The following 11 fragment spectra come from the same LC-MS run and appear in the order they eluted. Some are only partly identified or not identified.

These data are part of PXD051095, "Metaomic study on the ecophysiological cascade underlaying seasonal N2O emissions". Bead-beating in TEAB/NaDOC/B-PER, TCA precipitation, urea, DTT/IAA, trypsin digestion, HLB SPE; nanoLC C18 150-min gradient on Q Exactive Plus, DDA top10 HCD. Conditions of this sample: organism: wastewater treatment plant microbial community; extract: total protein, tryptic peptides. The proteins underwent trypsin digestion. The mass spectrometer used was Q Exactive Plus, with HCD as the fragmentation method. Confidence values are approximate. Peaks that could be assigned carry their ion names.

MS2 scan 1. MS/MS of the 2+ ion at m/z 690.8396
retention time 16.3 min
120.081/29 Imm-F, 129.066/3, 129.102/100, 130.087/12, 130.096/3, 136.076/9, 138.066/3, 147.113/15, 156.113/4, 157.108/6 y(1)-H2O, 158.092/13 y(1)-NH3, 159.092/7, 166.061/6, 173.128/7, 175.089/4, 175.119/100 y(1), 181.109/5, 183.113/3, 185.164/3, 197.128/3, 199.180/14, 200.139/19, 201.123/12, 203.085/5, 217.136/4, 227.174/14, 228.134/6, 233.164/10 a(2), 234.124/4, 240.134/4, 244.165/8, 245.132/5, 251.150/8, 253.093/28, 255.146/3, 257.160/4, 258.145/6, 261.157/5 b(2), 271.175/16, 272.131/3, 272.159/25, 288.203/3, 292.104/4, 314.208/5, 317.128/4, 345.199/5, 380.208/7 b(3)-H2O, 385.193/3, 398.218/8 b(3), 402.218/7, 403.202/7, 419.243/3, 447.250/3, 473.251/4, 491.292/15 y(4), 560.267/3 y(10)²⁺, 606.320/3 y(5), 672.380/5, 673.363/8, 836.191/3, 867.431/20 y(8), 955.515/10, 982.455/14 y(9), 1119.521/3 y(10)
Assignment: FLHDGGFDSTKR picked at isotope +1 (high)
PTMs: none | Elemental formula: C61H90N18O19 | Protein: C-type cytochrome (E4Q23_14145, A0ABX1TWZ3) | Stretches of unproven order: F1-L2, G5-F7, S9-K11

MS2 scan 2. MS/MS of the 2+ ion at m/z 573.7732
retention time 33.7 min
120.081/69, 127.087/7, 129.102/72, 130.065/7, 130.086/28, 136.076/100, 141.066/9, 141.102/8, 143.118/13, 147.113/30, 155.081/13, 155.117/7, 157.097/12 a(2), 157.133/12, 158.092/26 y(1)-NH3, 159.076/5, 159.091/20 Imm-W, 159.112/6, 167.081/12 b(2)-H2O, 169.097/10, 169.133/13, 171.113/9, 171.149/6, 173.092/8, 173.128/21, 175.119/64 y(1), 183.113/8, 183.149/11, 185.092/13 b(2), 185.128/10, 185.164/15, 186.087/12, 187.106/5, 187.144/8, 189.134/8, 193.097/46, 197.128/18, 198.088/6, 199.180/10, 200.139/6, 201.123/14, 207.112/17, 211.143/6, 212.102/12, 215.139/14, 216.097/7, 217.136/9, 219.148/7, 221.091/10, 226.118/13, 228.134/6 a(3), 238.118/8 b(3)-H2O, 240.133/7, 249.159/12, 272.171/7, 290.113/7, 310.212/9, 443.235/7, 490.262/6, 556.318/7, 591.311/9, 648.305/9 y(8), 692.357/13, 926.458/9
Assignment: PSAGWSSGGGAGR (low)

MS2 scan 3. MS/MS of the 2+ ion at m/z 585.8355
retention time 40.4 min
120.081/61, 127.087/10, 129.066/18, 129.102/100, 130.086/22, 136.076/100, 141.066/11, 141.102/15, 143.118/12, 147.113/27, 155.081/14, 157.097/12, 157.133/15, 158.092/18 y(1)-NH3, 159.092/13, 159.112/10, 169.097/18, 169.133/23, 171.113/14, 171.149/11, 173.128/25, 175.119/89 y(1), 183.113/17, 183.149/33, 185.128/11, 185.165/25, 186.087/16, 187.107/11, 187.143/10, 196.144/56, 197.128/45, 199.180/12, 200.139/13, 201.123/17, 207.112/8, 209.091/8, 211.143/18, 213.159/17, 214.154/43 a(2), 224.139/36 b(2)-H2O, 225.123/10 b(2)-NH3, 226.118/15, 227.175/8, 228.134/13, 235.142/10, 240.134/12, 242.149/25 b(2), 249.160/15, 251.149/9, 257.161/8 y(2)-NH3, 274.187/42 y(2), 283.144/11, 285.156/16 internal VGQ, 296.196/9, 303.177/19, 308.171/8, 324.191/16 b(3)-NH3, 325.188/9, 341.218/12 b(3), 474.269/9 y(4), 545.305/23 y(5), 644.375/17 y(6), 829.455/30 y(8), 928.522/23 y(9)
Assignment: QLVGQVAAEVR picked at isotope +1 (high)
PTMs: none | Elemental formula: C50H88N16O16 | Stretches of unproven order: Q1-L2, G4-Q5, A8-E9

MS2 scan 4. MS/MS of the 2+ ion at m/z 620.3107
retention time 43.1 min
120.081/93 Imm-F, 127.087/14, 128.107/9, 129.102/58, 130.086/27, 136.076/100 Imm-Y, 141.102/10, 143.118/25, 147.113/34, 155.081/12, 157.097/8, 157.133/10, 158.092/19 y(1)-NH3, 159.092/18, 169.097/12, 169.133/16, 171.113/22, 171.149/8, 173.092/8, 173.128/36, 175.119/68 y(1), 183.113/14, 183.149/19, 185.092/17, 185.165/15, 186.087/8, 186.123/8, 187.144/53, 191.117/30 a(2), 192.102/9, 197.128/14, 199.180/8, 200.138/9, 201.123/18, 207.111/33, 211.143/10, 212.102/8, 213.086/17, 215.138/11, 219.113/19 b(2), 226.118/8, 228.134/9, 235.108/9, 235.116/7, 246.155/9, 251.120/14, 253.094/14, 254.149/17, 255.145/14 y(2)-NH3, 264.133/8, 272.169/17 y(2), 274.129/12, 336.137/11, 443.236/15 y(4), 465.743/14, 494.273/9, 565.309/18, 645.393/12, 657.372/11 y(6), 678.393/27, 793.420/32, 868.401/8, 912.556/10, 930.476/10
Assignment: AFYAETIGNPR picked at isotope +1 (high)
PTMs: none | Elemental formula: C56H83N15O17 | Protein: Homocysteine synthase (metY, R4Z457) | Stretches of unproven order: A1-F2, Y3-E5, T6-I7, G8-N9

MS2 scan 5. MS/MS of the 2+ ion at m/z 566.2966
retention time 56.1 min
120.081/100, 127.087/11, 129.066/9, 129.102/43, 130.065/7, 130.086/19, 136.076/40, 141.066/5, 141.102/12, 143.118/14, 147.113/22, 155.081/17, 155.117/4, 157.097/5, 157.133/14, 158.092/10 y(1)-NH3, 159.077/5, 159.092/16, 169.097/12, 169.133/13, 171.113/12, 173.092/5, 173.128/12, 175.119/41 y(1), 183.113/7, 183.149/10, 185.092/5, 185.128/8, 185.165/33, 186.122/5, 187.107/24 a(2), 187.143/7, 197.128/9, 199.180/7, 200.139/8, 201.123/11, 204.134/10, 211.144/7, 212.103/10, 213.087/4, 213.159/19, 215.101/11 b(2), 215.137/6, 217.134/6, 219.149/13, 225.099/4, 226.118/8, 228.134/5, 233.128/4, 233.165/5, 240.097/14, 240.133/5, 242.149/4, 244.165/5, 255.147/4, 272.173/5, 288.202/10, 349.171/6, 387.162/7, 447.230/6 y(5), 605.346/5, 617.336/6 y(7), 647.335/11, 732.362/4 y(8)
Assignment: DVLADAVGSAGR picked at isotope +1 (medium)

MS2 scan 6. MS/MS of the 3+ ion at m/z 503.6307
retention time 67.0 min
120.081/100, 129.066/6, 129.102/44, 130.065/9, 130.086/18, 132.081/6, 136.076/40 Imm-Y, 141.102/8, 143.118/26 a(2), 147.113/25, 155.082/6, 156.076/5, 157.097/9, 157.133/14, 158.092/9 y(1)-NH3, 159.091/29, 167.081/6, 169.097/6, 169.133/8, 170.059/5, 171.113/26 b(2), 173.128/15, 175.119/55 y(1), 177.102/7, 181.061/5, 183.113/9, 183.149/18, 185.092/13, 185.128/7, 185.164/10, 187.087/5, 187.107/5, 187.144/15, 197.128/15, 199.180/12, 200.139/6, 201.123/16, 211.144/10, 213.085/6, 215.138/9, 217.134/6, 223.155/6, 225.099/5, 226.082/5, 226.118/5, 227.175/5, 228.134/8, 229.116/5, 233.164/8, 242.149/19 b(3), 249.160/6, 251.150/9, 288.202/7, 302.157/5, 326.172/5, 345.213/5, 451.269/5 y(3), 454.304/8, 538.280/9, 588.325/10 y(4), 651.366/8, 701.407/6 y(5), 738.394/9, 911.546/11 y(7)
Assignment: LGALQNPILHIYR picked at isotope +1 (high)
PTMs: none | Elemental formula: C70H114N20O17 | Protein: Putative AMP-dependent synthetase and ligase (BN381_100138, R4YZ27) | Stretches of unproven order: L1-G2, L4-N6, P7-I8, I11-Y12

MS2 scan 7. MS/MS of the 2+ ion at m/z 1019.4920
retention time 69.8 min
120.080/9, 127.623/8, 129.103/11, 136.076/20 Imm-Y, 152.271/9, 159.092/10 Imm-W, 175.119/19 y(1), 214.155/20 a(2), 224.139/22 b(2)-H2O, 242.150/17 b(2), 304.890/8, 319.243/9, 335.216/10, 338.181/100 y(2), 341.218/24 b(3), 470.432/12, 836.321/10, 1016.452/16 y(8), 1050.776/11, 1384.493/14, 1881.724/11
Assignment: QLVVWGNHSPTMYADYR picked at isotope +1 (fairly high)
PTMs: none | Elemental formula: C92H133N25O26S | Protein: Malate dehydrogenase (mdh, A0A5S4EP75) | Stretches of unproven order: Q1-L2, V4-S9, P10-D15

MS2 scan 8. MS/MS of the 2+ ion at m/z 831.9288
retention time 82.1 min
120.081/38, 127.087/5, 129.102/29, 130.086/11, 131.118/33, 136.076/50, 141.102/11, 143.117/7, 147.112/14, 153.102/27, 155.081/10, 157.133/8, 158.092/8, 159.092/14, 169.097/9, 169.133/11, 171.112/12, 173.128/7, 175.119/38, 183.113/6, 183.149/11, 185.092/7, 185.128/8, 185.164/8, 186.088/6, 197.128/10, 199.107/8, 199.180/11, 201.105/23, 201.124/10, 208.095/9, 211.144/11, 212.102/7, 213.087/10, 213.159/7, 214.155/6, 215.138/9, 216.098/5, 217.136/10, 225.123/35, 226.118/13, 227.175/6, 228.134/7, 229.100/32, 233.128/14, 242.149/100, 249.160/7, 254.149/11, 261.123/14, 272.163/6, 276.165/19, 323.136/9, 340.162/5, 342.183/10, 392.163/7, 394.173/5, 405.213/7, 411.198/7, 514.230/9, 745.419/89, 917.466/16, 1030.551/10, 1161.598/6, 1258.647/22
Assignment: no peptide assigned

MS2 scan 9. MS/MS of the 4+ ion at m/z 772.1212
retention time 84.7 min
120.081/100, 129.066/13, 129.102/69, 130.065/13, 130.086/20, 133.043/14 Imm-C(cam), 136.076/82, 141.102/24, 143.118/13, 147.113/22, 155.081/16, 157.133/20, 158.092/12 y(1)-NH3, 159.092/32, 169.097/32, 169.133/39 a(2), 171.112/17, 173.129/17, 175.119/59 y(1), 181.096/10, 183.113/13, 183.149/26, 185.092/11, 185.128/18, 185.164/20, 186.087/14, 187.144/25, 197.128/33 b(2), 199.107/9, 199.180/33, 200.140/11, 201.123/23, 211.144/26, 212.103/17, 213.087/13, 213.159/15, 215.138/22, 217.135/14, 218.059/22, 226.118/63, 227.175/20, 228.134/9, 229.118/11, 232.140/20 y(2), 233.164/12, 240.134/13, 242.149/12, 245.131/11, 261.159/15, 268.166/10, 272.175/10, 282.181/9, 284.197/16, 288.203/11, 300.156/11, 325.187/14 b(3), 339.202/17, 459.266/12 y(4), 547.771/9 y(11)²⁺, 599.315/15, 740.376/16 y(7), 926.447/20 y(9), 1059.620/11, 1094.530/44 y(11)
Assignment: VPQITPDHIDDLIMGC(+57.02)GQPAGESGHNIGR picked at isotope +1 (fairly high)
PTMs: carbamidomethylation on C16 | Elemental formula: C129H206N40O44S2 | Protein: Thiolase (BN381_90096, R4Z5M9) | Stretches of unproven order: V1-P2, I4-Q18, P19-A20, G21-E22, S23-H25, N26-I27

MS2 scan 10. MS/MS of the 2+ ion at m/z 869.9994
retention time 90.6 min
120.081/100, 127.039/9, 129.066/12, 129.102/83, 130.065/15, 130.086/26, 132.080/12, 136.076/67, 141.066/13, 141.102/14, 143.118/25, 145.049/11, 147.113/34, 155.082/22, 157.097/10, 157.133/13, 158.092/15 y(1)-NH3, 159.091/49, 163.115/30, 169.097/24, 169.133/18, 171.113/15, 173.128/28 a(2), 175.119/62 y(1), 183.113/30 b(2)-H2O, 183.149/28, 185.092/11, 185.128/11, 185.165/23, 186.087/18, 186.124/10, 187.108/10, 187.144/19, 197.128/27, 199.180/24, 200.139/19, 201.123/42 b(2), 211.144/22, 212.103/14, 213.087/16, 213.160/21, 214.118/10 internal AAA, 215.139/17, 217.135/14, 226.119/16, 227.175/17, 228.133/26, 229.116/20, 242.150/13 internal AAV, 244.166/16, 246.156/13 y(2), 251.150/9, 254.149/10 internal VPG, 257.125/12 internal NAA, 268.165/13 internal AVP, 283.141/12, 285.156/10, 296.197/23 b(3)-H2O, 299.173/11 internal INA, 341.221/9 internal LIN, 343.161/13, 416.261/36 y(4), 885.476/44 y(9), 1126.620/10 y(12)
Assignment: VTLINAAAVPGSLDGLAR picked at isotope +1 (medium)

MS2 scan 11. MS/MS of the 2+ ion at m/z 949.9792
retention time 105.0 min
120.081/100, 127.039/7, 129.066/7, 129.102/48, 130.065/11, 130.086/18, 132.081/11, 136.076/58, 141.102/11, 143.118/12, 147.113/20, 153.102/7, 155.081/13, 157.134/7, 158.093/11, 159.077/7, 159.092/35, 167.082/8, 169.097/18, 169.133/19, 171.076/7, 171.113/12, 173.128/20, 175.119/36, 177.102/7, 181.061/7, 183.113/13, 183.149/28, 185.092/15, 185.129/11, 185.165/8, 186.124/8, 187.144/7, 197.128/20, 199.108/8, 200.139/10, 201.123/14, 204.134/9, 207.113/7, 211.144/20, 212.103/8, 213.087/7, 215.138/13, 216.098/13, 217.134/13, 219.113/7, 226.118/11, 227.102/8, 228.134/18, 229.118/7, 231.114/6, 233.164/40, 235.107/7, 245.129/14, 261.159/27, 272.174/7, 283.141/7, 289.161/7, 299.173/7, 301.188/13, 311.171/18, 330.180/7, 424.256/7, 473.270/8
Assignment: no reliable match